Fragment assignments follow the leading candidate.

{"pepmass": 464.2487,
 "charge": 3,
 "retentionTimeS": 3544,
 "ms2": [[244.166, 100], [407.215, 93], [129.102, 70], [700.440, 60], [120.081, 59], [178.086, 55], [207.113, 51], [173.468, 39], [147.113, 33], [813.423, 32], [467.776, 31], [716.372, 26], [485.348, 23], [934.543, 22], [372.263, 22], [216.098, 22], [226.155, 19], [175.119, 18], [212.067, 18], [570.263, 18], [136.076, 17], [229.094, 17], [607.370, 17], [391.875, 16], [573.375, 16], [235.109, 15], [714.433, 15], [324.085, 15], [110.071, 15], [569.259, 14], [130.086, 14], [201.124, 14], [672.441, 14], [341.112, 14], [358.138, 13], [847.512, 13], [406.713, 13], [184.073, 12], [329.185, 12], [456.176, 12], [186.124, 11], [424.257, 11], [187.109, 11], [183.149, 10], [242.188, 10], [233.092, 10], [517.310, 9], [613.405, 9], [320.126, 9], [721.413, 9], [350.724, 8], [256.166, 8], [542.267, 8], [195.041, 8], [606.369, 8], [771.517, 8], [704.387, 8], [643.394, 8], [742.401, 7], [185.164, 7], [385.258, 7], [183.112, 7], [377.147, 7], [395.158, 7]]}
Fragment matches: {"y1 +K": 147.113, "y2 +P": 244.166, "y3 +K": 372.263, "y4 +I": 485.348, "y5 +Q": 613.405, "y6 +S": 700.440, "y6²⁺": 350.724, "y7 +F": 847.512, "y7²⁺": 424.257, "y8 +S": 934.543, "y8²⁺": 467.776, "y9²⁺ +V": 517.310, "b2 +NN": 229.094, "b3 +E": 358.138, "y1-H2O": 129.102, "y1-NH3": 130.086, "y2-H2O": 226.155, "b2-NH3": 212.067, "b3-NH3": 341.112, "internal SQI": 329.185, "immonium F": 120.081}
Proposed peptide: NNEVSFSQIKPK - 0.99
Modified residues: none; Theoretical neutral mass: 1389.7252 Da; Share of listed intensity explained: 44%; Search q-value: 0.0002; From protein: Receptor-type tyrosine-protein phosphatase eta (PTPRJ, Q12913); Protein's organism: Homo sapiens; Neutral mass: 1389.724 Da

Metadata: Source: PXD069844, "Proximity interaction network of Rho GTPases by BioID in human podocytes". Sample from Homo sapiens. Sample conditions: material: immortalized podocytes, streptavidin pulldown; treatment: BioID bait Rac1; genotype: nucleotide-free mutant. Digestion enzyme: trypsin. Acquired on Orbitrap Fusion.